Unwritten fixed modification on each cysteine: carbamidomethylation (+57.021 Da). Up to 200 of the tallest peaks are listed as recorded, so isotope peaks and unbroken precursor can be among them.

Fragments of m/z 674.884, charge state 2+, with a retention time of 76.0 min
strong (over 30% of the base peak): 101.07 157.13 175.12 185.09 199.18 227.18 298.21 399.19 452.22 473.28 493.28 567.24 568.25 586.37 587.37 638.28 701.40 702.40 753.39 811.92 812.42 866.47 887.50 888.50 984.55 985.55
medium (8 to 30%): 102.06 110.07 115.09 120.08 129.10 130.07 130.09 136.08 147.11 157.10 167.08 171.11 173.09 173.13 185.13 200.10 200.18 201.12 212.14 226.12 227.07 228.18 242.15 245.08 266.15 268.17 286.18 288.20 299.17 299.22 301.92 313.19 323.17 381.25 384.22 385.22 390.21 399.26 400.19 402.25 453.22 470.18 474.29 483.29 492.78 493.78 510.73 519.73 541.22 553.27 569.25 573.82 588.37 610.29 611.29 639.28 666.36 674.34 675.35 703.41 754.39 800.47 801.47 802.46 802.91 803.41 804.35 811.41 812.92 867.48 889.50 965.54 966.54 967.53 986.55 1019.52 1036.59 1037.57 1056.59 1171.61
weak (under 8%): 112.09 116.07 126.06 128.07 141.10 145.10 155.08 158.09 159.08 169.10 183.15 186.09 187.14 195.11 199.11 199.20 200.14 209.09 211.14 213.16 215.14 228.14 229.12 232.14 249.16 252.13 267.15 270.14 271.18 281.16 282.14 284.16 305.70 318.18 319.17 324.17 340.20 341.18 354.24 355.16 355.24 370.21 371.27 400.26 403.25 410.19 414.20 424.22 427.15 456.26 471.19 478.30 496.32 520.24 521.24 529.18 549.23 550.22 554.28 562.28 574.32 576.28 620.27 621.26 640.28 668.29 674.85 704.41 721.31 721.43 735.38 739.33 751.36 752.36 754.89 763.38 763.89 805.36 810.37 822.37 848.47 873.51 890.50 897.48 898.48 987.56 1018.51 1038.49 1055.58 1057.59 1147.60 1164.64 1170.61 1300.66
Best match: AIQAVLSLYASGR
Reliability: almost certain, 99%
Modified residues: none; Calculated mass: 1347.7510 Da; Share of listed intensity explained: 18%; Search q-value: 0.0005; Precursor neutral mass: 1347.753 Da; Order taken from the database: A1-I2
Explained peaks:
175.12,y1
232.14,y2
319.17,y3
390.21,y4
553.27,y5
666.36,y6
753.39,y7
866.47,y8
965.54,y9
1036.59,y10
1164.64,y11
185.13,b2
313.19,b3
384.22,b4
483.29,b5
158.09,y1-NH3
735.38,y7-H2O
848.47,y8-H2O
1147.60,y11-NH3
573.82,y11-H2O(2+)
157.13,a2
101.07,Imm-Q
112.09,Imm-R-NH3
136.08,Imm-Y
385.22,b4 isotope
554.28,y5 isotope
574.32,y11-H2O(2+) isotope
754.39,y7 isotope
867.48,y8 isotope
966.54,y9 isotope
967.53,y9 2nd isotope

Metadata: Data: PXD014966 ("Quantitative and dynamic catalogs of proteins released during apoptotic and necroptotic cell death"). Sample source (organism): Homo sapiens. The sample: time: 1 h; method: label-free. Proteolysis: trypsin. Dissociation method: HCD.